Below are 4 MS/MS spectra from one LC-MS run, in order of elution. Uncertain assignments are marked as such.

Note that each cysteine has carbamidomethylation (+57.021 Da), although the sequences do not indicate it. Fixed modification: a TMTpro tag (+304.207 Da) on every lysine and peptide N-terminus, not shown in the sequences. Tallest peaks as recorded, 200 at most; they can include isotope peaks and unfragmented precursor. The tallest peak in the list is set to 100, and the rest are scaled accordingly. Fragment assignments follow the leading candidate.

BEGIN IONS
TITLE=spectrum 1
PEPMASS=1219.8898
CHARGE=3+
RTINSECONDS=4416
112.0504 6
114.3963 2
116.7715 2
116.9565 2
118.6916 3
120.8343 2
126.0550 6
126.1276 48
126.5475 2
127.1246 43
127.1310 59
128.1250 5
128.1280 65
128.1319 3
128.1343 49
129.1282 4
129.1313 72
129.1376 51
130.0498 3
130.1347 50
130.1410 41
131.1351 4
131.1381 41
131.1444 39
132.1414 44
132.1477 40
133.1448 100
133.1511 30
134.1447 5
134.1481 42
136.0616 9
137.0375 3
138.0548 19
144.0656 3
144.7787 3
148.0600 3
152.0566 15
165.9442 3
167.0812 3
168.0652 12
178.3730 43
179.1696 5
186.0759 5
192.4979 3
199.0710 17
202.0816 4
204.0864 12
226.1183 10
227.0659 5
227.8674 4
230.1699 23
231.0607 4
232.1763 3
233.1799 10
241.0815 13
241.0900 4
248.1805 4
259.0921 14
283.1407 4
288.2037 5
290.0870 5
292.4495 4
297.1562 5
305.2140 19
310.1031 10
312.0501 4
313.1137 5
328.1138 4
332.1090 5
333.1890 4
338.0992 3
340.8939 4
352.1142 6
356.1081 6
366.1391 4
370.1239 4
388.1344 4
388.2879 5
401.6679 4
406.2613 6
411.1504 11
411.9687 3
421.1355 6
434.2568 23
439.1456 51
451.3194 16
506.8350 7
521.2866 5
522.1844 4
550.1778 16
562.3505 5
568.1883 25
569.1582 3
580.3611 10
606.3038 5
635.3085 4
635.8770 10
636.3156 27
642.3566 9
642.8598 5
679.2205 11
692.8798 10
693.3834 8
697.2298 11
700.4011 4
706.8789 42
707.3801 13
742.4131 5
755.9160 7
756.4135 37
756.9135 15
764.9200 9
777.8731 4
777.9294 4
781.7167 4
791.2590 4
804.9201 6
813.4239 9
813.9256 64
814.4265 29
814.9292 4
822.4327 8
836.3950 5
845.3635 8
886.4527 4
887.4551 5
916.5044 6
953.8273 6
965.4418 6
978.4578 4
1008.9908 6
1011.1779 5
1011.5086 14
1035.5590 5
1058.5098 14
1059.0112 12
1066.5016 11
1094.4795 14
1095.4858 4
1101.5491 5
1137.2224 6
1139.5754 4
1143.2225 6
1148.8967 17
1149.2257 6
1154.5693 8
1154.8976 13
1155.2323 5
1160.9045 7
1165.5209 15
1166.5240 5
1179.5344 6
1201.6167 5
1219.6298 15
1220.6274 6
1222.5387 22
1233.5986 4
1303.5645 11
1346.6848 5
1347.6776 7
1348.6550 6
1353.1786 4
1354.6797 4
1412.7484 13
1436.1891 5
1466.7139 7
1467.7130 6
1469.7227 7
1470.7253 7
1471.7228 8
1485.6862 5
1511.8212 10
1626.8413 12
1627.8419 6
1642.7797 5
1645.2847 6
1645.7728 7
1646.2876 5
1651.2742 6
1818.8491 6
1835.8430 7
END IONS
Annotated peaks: 635.3085 [y9²⁺] | 434.2568 [b1] | 521.2866 [b2] | 636.3156 [b3] | 642.3566 [b6²⁺] | 1412.7484 [b7] | 706.8789 [b7²⁺] | 1511.8212 [b8] | 756.4135 [b8²⁺] | 1626.8413 [b9] | 813.9256 [b9²⁺] | 202.0816 [y2-H2O] | 804.9201 [b9-H2O²⁺] | 406.2613 [a1] | 305.2140 [intact tag] | 126.1276 [tag reporter] | 127.1246 [tag reporter] | 127.1310 [tag reporter] | 128.1250 [tag reporter] | 128.1280 [tag reporter] | 128.1319 [tag reporter] | 128.1343 [tag reporter] | 129.1282 [tag reporter] | 129.1313 [tag reporter] | 129.1376 [tag reporter] | 130.1347 [tag reporter] | 130.1410 [tag reporter] | 131.1351 [tag reporter] | 131.1381 [tag reporter] | 131.1444 [tag reporter] | 132.1414 [tag reporter] | 132.1477 [tag reporter] | 133.1448 [tag reporter] | 133.1511 [tag reporter] | 134.1447 [tag reporter] | 134.1481 [tag reporter] | 642.8598 [b6²⁺ M+1] | 707.3801 [b7²⁺ M+1] | 756.9135 [b8²⁺ M+1] | 814.4265 [b9²⁺ M+1] | 814.9292 [b9²⁺ M+2] | 1627.8419 [b9 M+1]
Interpretation: ESDTKNEVN[Deamidated]GT[Phospho]S[Phospho]EDIKSEGDTQSN, probability 0.50; or something else, probability 0.50

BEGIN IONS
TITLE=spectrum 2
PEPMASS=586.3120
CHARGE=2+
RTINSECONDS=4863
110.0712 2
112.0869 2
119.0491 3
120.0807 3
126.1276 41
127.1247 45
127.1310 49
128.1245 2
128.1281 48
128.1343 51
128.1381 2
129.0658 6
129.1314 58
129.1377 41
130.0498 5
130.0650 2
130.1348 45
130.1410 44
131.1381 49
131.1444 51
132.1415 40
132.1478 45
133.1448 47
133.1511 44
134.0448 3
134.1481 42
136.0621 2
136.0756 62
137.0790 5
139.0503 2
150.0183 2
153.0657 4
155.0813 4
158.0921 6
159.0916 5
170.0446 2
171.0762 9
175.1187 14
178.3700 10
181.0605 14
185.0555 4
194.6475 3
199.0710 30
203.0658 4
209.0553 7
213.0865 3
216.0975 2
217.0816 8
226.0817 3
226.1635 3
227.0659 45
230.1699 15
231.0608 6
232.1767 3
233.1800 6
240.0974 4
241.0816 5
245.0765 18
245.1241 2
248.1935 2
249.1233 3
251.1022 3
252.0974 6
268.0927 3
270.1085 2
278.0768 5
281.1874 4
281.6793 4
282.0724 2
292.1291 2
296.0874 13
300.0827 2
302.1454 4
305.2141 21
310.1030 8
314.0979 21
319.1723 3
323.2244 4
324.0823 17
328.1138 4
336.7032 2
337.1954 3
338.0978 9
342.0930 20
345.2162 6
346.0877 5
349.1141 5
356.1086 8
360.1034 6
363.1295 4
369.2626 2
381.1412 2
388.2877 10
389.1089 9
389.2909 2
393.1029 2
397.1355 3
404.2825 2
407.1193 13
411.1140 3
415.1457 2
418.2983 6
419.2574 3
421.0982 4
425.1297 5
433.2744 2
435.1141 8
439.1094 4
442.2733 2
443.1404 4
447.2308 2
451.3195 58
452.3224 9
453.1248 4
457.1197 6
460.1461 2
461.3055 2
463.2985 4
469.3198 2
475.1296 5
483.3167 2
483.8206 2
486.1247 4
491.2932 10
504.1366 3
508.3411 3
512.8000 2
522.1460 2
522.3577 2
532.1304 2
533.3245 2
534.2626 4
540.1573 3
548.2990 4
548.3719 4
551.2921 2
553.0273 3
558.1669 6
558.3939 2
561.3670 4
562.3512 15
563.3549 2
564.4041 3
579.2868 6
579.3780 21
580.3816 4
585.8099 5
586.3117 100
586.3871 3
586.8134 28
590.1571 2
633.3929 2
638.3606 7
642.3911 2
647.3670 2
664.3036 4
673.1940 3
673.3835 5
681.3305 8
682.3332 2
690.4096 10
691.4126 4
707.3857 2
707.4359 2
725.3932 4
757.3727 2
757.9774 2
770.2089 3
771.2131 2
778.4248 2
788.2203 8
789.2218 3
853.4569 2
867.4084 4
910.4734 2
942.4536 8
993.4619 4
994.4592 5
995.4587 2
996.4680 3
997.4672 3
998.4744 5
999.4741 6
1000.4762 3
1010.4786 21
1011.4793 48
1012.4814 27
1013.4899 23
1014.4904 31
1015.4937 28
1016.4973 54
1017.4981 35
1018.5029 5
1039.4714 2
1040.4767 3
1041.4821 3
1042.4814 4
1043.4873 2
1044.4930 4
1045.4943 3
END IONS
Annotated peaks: 175.1187 [y1] | 319.1723 [y3] | 447.2308 [y4] | 534.2626 [y5] | 681.3305 [y6] | 491.2932 [b1] | 638.3606 [b2] | 725.3932 [b3] | 853.4569 [b4] | 910.4734 [b5] | 158.0921 [y1-NH3] | 245.1241 [y2-NH3] | 302.1454 [y3-NH3] | 664.3036 [y6-NH3] | 707.3857 [b3-H2O] | 463.2985 [a1] | 586.3117 [p²⁺] | 112.0869 [R-NH3 immonium] | 120.0807 [F immonium] | 159.0916 [W immonium] | 305.2141 [intact tag] | 126.1276 [tag reporter] | 127.1247 [tag reporter] | 127.1310 [tag reporter] | 128.1245 [tag reporter] | 128.1281 [tag reporter] | 128.1343 [tag reporter] | 128.1381 [tag reporter] | 129.1314 [tag reporter] | 129.1377 [tag reporter] | 130.1348 [tag reporter] | 130.1410 [tag reporter] | 131.1381 [tag reporter] | 131.1444 [tag reporter] | 132.1415 [tag reporter] | 132.1478 [tag reporter] | 133.1448 [tag reporter] | 133.1511 [tag reporter] | 134.1481 [tag reporter] | 586.8134 [p²⁺ M+1] | 682.3332 [y6 M+1]
Interpretation: WFSQGSR, probability 0.30; or something else, probability 0.70

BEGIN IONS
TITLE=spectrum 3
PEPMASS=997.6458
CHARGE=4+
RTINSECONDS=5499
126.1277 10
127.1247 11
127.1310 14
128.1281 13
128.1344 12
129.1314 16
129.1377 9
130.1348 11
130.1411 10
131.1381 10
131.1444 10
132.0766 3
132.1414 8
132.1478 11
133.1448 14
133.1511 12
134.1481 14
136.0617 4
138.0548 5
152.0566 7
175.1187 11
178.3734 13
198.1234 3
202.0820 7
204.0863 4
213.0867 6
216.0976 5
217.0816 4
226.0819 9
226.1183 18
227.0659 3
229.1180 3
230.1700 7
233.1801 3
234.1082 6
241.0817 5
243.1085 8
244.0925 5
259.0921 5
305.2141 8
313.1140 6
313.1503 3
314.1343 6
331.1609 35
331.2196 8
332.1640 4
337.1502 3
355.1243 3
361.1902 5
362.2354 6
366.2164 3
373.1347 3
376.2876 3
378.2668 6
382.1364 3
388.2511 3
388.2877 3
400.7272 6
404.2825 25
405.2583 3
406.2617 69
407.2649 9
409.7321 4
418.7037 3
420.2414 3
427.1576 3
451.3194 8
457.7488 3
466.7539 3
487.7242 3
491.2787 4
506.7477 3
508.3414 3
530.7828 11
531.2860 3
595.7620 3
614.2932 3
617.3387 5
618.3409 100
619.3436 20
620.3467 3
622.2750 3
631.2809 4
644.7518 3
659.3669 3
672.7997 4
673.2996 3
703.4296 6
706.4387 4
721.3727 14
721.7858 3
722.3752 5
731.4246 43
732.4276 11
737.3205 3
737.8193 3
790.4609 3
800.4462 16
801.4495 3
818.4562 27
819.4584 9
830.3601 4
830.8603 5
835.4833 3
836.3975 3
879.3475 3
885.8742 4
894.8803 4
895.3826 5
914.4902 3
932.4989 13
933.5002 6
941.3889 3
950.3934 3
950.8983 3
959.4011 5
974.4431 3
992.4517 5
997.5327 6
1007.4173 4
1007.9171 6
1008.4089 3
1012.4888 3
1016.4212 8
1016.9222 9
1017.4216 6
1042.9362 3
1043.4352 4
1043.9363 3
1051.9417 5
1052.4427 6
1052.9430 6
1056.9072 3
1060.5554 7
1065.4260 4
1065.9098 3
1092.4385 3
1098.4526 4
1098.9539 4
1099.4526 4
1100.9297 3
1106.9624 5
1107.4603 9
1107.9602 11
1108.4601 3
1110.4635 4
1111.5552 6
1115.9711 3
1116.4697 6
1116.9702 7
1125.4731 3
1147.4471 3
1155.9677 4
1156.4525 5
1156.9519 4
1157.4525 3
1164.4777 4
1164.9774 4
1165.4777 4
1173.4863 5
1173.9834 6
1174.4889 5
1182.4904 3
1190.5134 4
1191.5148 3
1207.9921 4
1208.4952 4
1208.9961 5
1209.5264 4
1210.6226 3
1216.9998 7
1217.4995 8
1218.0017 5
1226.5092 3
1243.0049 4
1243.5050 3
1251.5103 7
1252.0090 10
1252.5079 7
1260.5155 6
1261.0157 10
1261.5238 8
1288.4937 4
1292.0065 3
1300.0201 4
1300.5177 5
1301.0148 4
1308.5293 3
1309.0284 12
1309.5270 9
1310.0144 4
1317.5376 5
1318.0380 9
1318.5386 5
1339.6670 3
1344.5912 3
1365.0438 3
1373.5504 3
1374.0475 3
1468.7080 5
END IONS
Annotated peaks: 175.1187 [y1] | 331.2196 [y2] | 721.3727 [y5] | 361.1902 [y5²⁺] | 836.3975 [y6] | 418.7037 [y6²⁺] | 406.2617 [b1] | 618.3409 [b3] | 731.4246 [b4] | 818.4562 [b5] | 932.4989 [b6] | 1060.5554 [b7] | 992.4517 [y8-H3PO4] | 1288.4937 [y10-H3PO4] | 644.7518 [y10-H3PO4²⁺] | 800.4462 [b5-H2O] | 914.4902 [b6-H2O] | 378.2668 [a1] | 703.4296 [a4] | 790.4609 [a5] | 202.0820 [internal SN] | 213.0867 [internal PD] | 216.0976 [internal DQ-CO] | 229.1180 [internal DL] | 241.0817 [internal EE-H2O] | 243.1085 [internal NQ] | 244.0925 [internal DQ] | 259.0921 [internal EE] | 355.1243 [internal NEE-H2O] | 373.1347 [internal NEE] | 305.2141 [intact tag] | 126.1277 [tag reporter] | 127.1247 [tag reporter] | 127.1310 [tag reporter] | 128.1281 [tag reporter] | 128.1344 [tag reporter] | 129.1314 [tag reporter] | 129.1377 [tag reporter] | 130.1348 [tag reporter] | 130.1411 [tag reporter] | 131.1381 [tag reporter] | 131.1444 [tag reporter] | 132.1414 [tag reporter] | 132.1478 [tag reporter] | 133.1448 [tag reporter] | 133.1511 [tag reporter] | 134.1481 [tag reporter] | 407.2649 [b1 M+1] | 619.3436 [b3 M+1] | 620.3467 [b3 M+2] | 722.3752 [y5 M+1] | 732.4276 [b4 M+1] | 801.4495 [b5-H2O M+1] | 819.4584 [b5 M+1] | 933.5002 [b6 M+1]
Interpretation: TPDLSNQNS[Phospho]SDQANEEWETAS[Phospho]ES[Phospho]SDFNERR, probability 0.20; or TPDLSNQNS[Phospho]SDQANEEWETAS[Phospho]ESS[Phospho]DFNERR, probability 0.20; or TPDLSNQNSS[Phospho]DQANEEWETAS[Phospho]ES[Phospho]SDFNERR, probability 0.15; or TPDLSNQNSS[Phospho]DQANEEWETAS[Phospho]ESS[Phospho]DFNERR, probability 0.15; or something else, probability 0.30
Same sequence; the site is what is uncertain.

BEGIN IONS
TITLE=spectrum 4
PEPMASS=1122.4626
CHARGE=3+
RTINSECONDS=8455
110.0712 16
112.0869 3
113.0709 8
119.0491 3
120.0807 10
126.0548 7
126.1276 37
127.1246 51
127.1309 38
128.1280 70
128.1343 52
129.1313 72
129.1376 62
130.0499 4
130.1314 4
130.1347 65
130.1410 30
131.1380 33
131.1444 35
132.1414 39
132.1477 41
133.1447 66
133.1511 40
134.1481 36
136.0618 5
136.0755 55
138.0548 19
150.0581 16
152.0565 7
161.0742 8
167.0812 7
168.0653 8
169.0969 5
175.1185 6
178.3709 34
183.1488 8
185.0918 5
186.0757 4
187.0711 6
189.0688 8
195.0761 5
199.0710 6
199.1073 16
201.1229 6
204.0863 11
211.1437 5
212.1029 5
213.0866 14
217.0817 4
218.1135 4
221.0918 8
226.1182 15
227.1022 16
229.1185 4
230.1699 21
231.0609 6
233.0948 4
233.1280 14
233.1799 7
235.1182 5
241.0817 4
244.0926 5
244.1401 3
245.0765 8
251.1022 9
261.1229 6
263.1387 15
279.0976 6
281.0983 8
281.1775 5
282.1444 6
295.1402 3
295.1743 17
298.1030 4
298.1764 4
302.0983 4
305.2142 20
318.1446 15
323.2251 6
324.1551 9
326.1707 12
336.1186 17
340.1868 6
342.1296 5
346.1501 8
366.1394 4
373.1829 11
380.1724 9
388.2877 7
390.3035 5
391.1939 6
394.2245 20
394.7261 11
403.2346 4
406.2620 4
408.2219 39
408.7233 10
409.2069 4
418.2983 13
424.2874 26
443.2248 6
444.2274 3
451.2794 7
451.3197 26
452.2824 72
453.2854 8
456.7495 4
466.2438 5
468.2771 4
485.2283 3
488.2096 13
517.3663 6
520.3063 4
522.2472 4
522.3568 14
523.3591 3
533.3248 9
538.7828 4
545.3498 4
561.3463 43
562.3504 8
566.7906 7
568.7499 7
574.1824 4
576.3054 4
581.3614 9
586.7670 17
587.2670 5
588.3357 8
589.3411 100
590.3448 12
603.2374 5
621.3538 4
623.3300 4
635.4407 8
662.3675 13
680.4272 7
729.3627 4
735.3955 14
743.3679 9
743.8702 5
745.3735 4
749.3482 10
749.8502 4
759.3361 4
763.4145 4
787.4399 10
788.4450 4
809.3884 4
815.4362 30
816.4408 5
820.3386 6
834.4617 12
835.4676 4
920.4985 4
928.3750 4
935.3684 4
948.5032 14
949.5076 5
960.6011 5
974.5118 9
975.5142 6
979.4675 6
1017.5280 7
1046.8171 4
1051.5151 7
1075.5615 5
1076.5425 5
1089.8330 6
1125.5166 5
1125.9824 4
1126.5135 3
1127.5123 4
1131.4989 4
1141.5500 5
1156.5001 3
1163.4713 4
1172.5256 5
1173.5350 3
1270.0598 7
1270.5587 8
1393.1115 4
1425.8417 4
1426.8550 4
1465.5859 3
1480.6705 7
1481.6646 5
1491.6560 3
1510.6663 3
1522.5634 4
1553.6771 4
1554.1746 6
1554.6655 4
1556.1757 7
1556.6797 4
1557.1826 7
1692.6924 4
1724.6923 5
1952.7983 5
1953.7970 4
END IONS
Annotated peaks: 150.0581 [y1] | 281.0983 [y2] | 452.2824 [b1] | 589.3411 [b2] | 295.1743 [b2²⁺] | 815.4362 [b4] | 408.2219 [b4²⁺] | 456.7495 [b5²⁺] | 1075.5615 [b6] | 566.7906 [b7²⁺] | 623.3300 [b8²⁺] | 745.3735 [b10²⁺] | 979.4675 [b14-H3PO4²⁺] | 1270.0598 [b19-H3PO4²⁺] | 424.2874 [a1] | 561.3463 [a2] | 787.4399 [a4] | 318.1446 [internal PYG] | 324.1551 [internal PEP] | 336.1186 [internal GYD] | 110.0712 [H immonium] | 112.0869 [R-NH3 immonium] | 120.0807 [F immonium] | 136.0755 [Y immonium] | 305.2142 [intact tag] | 126.1276 [tag reporter] | 127.1246 [tag reporter] | 127.1309 [tag reporter] | 128.1280 [tag reporter] | 128.1343 [tag reporter] | 129.1313 [tag reporter] | 129.1376 [tag reporter] | 130.1314 [tag reporter] | 130.1347 [tag reporter] | 130.1410 [tag reporter] | 131.1380 [tag reporter] | 131.1444 [tag reporter] | 132.1414 [tag reporter] | 132.1477 [tag reporter] | 133.1447 [tag reporter] | 133.1511 [tag reporter] | 134.1481 [tag reporter] | 408.7233 [b4²⁺ M+1] | 453.2854 [b1 M+1] | 562.3504 [a2 M+1] | 590.3448 [b2 M+1] | 788.4450 [a4 M+1] | 816.4408 [b4 M+1] | 1270.5587 [b19-H3PO4²⁺ M+1]
Interpretation: FHPEPYGLEDDQRS[Phospho]MGYDDLDYGMM, probability 0.85; or something else, probability 0.15

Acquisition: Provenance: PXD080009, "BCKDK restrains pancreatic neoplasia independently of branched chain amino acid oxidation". The analysed material came from Mus musculus. The sample: material: pancreas tissue; extract: phosphopeptide enrichment (Fe-NTA). Proteolytic enzyme: trypsin. Instrument and fragmentation method: Orbitrap Fusion Lumos, HCD.